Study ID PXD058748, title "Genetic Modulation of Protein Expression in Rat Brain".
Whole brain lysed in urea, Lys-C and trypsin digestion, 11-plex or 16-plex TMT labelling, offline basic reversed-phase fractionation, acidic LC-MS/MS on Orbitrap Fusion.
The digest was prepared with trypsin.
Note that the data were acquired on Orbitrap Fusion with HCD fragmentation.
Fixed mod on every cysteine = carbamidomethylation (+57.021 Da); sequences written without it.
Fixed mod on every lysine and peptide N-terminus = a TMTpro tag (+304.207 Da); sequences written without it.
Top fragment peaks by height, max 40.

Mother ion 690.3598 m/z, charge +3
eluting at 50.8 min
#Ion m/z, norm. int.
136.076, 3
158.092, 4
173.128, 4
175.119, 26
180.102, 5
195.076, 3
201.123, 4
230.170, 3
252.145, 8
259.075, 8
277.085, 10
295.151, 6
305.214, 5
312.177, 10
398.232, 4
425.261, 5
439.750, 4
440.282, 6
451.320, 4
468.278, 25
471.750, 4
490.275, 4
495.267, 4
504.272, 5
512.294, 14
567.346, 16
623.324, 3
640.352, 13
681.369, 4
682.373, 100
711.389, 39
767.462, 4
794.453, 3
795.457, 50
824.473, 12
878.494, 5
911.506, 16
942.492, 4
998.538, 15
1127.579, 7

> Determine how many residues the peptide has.
Residues: 15.

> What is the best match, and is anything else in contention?
YVDLM[Oxidation]ESSIAQSIHR
Match confidence: 99%

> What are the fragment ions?
682.373: b3
795.457: b4
711.389: y6
175.119: y1
468.278: b1
911.506: y8
567.346: b2
998.538: y9
512.294: y4
640.352: y5
824.473: y7
277.085: int. M[Oxidation]E
312.177: y2
259.075: int. M[Oxidation]E-H2O
1127.579: y10
440.282: a1
295.151: y2-NH3
305.214: cleaved tag
878.494: b5-CH4SO
425.261: y3
942.492: b5
158.092: y1-NH3
767.462: a4
201.123: int. SI
173.128: int. SI-CO
495.267: y4-NH3
623.324: y5-NH3
136.076: imm. Y

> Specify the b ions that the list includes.
b1, b2, b3, b4 and b5.

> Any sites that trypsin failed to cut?
None were missed.

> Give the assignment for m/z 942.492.
The peak at m/z 942.492 is assigned to b5, which represents the first 5 residues (YVDLM), charge 1+.

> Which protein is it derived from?
Calcium-dependent secretion activator 1 (Cadps, Q62717), residues 969 to 983.